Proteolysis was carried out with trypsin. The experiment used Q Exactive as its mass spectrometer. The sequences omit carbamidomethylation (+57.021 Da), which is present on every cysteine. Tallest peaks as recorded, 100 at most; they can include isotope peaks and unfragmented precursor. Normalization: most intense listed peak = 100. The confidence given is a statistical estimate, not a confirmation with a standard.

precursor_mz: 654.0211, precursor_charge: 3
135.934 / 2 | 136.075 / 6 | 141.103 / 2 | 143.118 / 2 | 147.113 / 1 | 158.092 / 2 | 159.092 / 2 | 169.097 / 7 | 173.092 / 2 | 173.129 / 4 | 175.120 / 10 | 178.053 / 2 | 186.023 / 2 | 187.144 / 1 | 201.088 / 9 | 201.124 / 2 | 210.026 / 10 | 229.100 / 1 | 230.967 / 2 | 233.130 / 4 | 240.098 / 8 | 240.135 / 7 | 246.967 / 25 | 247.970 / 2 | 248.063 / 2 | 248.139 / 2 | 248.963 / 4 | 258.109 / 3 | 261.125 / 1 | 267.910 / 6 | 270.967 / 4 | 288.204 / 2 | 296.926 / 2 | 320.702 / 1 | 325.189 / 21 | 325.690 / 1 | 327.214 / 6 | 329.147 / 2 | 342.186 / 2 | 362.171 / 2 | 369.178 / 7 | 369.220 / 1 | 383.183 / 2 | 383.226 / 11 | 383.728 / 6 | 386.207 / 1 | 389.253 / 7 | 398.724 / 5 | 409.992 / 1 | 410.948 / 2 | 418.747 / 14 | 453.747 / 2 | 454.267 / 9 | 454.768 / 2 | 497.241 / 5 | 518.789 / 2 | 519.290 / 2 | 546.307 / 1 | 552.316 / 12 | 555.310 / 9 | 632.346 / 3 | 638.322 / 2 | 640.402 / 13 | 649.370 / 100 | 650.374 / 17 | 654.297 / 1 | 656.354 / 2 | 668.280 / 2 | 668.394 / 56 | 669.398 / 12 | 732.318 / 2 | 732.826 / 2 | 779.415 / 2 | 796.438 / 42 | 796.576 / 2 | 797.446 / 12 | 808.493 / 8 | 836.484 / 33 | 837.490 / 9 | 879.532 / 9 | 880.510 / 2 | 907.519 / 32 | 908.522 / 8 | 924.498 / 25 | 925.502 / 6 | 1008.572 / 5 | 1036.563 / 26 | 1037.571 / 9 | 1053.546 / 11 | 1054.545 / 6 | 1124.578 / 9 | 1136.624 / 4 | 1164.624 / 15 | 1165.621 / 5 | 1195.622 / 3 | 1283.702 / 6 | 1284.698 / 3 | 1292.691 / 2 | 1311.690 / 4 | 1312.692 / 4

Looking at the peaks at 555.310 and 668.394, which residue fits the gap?
The step is 113.084; leucine or isoleucine (L/I) has residue mass 113.084 and matches it.

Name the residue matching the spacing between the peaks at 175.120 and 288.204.
The distance between the peaks is 113.084, which fits the residue mass of leucine or isoleucine (L/I), 113.084.

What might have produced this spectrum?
{"AVRPMLPAAEQFPYTLR": "very strong"}

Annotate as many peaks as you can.
imm(Y) at 136.075, internal PA-CO at 141.103, a2 at 143.118, y1-NH3 at 158.092, internal PA at 169.097, internal AE-CO at 173.092, y1 at 175.120, internal AE at 201.088, internal PM at 229.100, internal PY-CO at 233.130, internal EQ-H2O at 240.098, internal PAA at 240.135, internal EQ at 258.109, internal PY at 261.125, y2 at 288.204, y5^2 at 325.189, y5^2 isotope at 325.690, b3 at 327.214, internal AEQ at 329.147, internal PML at 342.186, internal PYT at 362.171, internal PAAE at 369.178, b7^2 at 383.226, b7^2 isotope at 383.728, y3 at 389.253, y6^2 at 398.724, b8^2 at 418.747, y7-H2O^2 at 453.747, b9^2 at 454.267, b9^2 isotope at 454.768, internal PAAEQ at 497.241, b10^2 at 518.789, b10^2 isotope at 519.290, y4 at 552.316, b5 at 555.310, y5-NH3 at 632.346, y11-NH3^2 at 638.322, a6 at 640.402, y5 at 649.370, y5 isotope at 650.374, b12^2 at 656.354, b6 at 668.394, b6 isotope at 669.398, y6-NH3 at 779.415, y6 at 796.438, y6 isotope at 797.446, a8 at 808.493, b8 at 836.484, b8 isotope at 837.490, a9 at 879.532, b9 at 907.519, b9 isotope at 908.522, y7 at 924.498, y7 isotope at 925.502, a10 at 1008.572, b10 at 1036.563, b10 isotope at 1037.571, y8 at 1053.546, y8 isotope at 1054.545, y9 at 1124.578, a11 at 1136.624, b11 at 1164.624, b11 isotope at 1165.621, y10 at 1195.622, a12 at 1283.702, a12 isotope at 1284.698, b12 at 1311.690, b12 isotope at 1312.692